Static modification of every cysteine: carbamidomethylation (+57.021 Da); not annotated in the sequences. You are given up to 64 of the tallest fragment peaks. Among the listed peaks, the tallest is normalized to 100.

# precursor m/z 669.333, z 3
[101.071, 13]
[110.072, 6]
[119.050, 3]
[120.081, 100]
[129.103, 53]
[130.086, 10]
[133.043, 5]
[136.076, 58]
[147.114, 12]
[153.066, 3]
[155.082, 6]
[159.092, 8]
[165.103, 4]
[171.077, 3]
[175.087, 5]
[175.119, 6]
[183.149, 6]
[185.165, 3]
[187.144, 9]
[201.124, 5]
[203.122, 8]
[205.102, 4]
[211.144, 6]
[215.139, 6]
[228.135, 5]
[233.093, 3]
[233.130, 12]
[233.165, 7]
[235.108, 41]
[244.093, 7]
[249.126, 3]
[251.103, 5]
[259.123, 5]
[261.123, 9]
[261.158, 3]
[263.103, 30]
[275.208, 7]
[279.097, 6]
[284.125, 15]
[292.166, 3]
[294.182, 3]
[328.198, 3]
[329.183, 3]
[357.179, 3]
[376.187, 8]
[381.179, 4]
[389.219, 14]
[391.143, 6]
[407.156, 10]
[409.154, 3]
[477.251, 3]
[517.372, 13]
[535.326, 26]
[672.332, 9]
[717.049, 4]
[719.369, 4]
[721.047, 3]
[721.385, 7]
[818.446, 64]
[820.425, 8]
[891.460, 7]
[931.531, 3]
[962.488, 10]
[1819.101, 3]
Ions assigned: {"101.071": "Imm-Q", "120.081": "Imm-F", "129.103": "y1-H2O", "130.086": "y1-NH3", "133.043": "Imm-C(cam)", "136.076": "Imm-Y", "147.114": "y1", "155.082": "PG internal", "183.149": "LP-CO internal", "211.144": "LP internal", "233.130": "PY-CO internal", "233.165": "LF-CO internal", "244.093": "DQ internal", "249.126": "TF internal", "251.103": "a2", "261.123": "PY internal", "261.158": "LF internal", "275.208": "y2", "279.097": "b2", "284.125": "PGE internal", "292.166": "YK internal", "357.179": "DQL internal", "381.179": "PGEP internal", "389.219": "QLF internal", "391.143": "FCT-H2O internal", "407.156": "b3", "409.154": "FCT internal", "535.326": "y4", "672.332": "PGEPYK internal", "721.385": "y6", "818.446": "y7", "931.531": "y8"}
Likeliest peptide: YDQLFCTFLPGEPYKK
Confidence in the match: 99%
Alternatives: none in contention
PTMs: only the fixed ones | Formula: C95H136N20O26S | Share of listed intensity explained: 69% | Backbone bonds with an ion: 8 of 15 | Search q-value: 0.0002 | Protein match: DNA replication and repair protein RecF (recF, A0AAE6IR10) | Protein positions: 322-337 | Measured neutral mass: 2004.977 Da | Stretches of unproven order: Y1-D2, L4-F8, G11-E12, P13-Y14

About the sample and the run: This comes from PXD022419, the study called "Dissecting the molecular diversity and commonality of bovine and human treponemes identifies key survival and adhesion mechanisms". Sample conditions: material: cell pellet. The digesting enzyme was trypsin. Source instrument: Q Exactive.